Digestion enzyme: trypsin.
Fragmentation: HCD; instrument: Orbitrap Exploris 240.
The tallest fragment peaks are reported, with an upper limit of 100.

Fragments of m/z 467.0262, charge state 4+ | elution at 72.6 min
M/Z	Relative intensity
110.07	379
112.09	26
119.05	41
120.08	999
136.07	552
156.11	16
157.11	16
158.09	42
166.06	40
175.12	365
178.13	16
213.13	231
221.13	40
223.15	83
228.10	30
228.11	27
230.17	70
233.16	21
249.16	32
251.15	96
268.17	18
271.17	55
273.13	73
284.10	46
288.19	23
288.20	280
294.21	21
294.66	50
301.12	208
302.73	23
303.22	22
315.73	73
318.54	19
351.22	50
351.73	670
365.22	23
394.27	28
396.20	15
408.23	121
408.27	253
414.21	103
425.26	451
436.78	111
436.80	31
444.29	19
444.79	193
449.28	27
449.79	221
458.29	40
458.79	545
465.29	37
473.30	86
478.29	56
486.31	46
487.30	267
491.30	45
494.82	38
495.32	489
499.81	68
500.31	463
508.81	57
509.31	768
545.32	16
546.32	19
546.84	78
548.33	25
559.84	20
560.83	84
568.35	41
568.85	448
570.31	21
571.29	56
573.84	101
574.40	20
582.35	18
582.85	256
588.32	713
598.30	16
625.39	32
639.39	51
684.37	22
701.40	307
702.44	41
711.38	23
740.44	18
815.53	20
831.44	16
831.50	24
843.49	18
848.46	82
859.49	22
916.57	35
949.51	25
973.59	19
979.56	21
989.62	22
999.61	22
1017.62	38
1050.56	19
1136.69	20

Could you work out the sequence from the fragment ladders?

The uncharged mass of the precursor at m/z 467.0262 (4+) is 1864.076 Da.

y series, C-terminal residue first, counted from water plus a proton (19.018):
y1 175.12: +156.10 = R
y2 288.20: +113.08 = L/I
y3 425.26: +137.06 = H
y4 588.32: +163.06 = Y
y5 701.40: +113.08 = L/I
y6 848.46: +147.06 = F
y7 949.51: +101.05 = T
y8 1050.56: +101.05 = T
Gap between the last y ion and the whole peptide (MH+): 814.52 = a gap, left open

b series read N-terminus first; origin at a proton (1.007):
b2 702.44: +701.43 = a gap (could be D + K(+229.16), after taking off the terminal +229.16, in either order)
b3 815.53: +113.09 = L/I
b4 916.57: +101.04 = T
b5 1017.62: +101.05 = T

These singly charged ions give only part of the sequence: {701.43}LTTFLYHLR. I and L are not distinguished.

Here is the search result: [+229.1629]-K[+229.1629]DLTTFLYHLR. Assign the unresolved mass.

701.43 Da is [+229.1629]-K[+229.1629]D, whose residues add up to 701.448.
Calculated mass 1864.098 Da; observed 1864.076 Da.

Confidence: near certain
What each peak is: [(175.12, "y_1"), (288.20, "y_2"), (425.26, "y_3"), (213.13, "y_3^2+"), (588.32, "y_4"), (294.66, "y_4^2+"), (701.40, "y_5"), (848.46, "y_6"), (949.51, "y_7"), (1050.56, "y_8"), (294.21, "b_1^2+"), (702.44, "b_2"), (351.73, "b_2^2+"), (815.53, "b_3"), (408.27, "b_3^2+"), (916.57, "b_4"), (458.79, "b_4^2+"), (1017.62, "b_5"), (509.31, "b_5^2+"), (582.85, "b_6^2+"), (639.39, "b_7^2+"), (157.11, "y_1-H2O"), (158.09, "y_1-NH3"), (271.17, "y_2-NH3"), (408.23, "y_3-NH3"), (570.31, "y_4-H2O"), (571.29, "y_4-NH3"), (684.37, "y_5-NH3"), (831.44, "y_6-NH3"), (449.79, "b_4-H2O^2+"), (999.61, "b_5-H2O"), (500.31, "b_5-H2O^2+"), (573.84, "b_6-H2O^2+"), (989.62, "a_5"), (223.15, "int HL-CO"), (251.15, "int HL"), (273.13, "int YH-CO"), (301.12, "int YH"), (414.21, "int LYH"), (110.07, "immonium H"), (112.09, "immonium R-NH3"), (120.08, "immonium F"), (136.07, "immonium Y"), (230.17, "tag ion")]